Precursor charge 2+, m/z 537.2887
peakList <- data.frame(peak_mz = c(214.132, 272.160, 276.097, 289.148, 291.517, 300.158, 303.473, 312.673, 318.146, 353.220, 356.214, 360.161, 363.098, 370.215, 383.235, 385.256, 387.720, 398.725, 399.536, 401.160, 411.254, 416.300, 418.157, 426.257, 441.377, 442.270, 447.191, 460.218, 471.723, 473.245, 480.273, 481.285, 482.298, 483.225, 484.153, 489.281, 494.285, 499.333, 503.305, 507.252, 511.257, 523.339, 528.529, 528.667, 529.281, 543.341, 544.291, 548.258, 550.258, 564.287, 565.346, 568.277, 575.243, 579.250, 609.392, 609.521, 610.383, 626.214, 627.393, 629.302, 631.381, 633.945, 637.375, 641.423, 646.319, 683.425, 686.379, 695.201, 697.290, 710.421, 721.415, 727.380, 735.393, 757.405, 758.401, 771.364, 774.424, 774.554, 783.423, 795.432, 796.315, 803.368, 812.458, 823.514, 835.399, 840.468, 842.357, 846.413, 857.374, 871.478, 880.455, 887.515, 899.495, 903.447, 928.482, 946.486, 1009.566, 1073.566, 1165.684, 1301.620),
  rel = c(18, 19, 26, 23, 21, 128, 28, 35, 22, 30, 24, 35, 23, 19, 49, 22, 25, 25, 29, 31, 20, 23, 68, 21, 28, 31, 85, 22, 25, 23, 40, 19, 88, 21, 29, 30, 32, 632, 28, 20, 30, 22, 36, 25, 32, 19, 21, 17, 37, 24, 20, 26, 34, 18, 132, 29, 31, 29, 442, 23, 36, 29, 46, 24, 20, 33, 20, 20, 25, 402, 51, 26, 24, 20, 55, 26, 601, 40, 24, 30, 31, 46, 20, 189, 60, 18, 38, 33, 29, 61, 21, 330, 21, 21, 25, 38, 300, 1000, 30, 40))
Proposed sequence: DALM(ox)QPVRK
Estimated confidence: 99%
Close rivals: none in contention
PTMs: oxidation on M4 | Chemical formula: C45H80N14O14S | Precursor mass error: -6.6 ppm | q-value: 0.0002 | Protein: Vacuolar protein sorting-associated protein 4B (VPS4B, O75351) | Species: Homo sapiens | Precursor neutral mass: 1072.563 Da | Order not shown by the fragments: D1-A2, P6-V7, R8-K9
What each peak is:
a3	272.160
b3	300.158
y3-NH3	385.256
y6++	387.720
b4	447.191
QPVR internal	481.285
y4	499.333
b5	575.243
y5	627.393
y6-NH3	757.405
b7	771.364
y6	774.424
y7-CH4SO	823.514
y7	887.515

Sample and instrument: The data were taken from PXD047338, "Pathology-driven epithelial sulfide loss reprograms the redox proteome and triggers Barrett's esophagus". The biological material was derived from Homo sapiens. Conditions of this sample: material: esophageal biopsy. The protein sample was treated with trypsin for digestion. Instrument of acquisition: timsTOF Pro 2.